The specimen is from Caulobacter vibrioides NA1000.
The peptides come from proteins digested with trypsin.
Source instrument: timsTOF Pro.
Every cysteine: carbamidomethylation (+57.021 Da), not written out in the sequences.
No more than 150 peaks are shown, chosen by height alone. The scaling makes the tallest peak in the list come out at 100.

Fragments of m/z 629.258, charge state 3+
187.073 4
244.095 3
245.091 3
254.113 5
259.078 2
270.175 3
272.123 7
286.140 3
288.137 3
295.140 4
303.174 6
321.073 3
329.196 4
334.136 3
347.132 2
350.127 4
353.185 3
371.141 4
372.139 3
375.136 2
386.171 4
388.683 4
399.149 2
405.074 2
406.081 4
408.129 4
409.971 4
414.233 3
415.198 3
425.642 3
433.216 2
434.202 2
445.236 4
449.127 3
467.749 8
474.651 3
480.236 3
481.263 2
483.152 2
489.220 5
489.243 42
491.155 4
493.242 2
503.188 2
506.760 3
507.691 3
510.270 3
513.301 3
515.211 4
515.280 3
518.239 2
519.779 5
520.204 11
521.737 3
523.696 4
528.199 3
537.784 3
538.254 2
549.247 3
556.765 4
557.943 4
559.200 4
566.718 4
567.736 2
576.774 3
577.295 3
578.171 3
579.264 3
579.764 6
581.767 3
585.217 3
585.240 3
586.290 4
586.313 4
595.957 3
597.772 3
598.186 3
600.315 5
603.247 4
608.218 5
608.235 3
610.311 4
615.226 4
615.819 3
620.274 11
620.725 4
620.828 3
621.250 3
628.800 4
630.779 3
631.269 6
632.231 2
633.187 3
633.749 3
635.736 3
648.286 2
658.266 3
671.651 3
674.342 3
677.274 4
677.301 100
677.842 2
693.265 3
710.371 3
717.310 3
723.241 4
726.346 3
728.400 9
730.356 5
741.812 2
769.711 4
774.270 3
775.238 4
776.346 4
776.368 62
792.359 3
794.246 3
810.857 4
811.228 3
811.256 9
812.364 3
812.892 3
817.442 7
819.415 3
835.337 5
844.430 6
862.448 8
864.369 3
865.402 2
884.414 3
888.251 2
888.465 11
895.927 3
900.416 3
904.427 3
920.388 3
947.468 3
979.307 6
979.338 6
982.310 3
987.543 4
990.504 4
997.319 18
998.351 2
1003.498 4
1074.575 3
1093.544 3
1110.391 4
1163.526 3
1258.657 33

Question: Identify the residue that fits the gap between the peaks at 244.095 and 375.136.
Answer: Observed 131.041, residue mass 131.040, matched to methionine (M).

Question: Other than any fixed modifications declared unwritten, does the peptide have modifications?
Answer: No modification to report.

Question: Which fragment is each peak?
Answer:
ion	m/z
y2	303.17
y4	489.24
y5	620.27
y6	677.30
y7	776.37
y7++	388.68
y8++	445.24
y10	1003.50
y11	1163.53
b2	187.07
b3	244.10
b4	375.14
b7	723.24
b10	997.32
b11	1110.39
y3-NH3	415.20
y5-NH3	603.25
y10-H2O++	493.24
b10-H2O	979.31
int VGM	288.14

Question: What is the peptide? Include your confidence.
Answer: DAGMSTCCGGIVGMGEQR (99%)

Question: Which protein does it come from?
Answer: Biotin synthase (bioB, B8H640), residues 187 to 204.

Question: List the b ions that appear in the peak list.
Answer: b2, b3, b4, b7, b10 and b11.

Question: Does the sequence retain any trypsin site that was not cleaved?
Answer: None were missed.